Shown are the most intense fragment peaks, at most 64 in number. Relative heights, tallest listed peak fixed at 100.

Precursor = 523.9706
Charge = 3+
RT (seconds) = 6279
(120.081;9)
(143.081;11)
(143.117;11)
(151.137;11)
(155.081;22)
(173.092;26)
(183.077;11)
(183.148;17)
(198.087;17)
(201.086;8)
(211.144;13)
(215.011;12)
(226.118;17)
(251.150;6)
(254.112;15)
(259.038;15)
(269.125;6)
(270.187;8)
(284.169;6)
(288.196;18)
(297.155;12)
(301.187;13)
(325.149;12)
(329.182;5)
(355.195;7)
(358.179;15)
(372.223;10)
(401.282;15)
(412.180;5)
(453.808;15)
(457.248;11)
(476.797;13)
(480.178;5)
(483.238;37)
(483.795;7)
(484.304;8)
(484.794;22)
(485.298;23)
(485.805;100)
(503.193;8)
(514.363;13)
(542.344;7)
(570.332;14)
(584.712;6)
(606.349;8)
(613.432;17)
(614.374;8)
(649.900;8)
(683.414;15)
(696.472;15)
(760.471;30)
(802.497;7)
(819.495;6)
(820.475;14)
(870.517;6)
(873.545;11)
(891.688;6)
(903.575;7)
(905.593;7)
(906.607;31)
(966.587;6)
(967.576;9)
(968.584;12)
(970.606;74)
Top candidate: EAAASGLPLM(ox)VIIHK(+4) (prob. 0.99)
PTMs: oxidation on M10 and a SILAC label on K15; Formula: C70H116[2H]4N18O20S; Mass error: +0.1 ppm; Explained intensity: 62%; Bond coverage: 12 of 14; Protein match: Thioredoxin domain-containing protein 12 (TXNDC12, O95881); Order not fixed by the main ion series: E1-A2, S5-G6
Fragment ions: [(151.137, "y1"), (288.196, "y2"), (401.282, "y3"), (514.363, "y4"), (613.432, "y5"), (760.471, "y6"), (873.545, "y7"), (970.606, "y8"), (485.805, "y8++"), (542.344, "y9++"), (614.374, "y11++"), (649.900, "y12++"), (201.086, "b2"), (270.187, "y2-H2O"), (696.472, "y6-CH4SO"), (372.223, "y6-NH3++"), (906.607, "y8-CH4SO"), (453.808, "y8-CH4SO++"), (183.077, "b2-H2O"), (254.112, "b3-H2O"), (325.149, "b4-H2O"), (412.180, "b5-H2O"), (173.092, "a2"), (143.081, "int AA"), (183.148, "int LP-CO"), (211.144, "int LP"), (251.150, "int IH"), (329.182, "int ASGL"), (355.195, "int SGLP"), (358.179, "int PLM(ox)"), (457.248, "int PLM(ox)V"), (570.332, "int PLM(ox)VI"), (683.414, "int PLM(ox)VII")]

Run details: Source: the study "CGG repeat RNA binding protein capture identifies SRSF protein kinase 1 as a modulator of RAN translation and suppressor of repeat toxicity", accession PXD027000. The sample analysed here came from Homo sapiens. Proteolysis: trypsin. The instrument in this experiment was Orbitrap Fusion; ions were fragmented by HCD.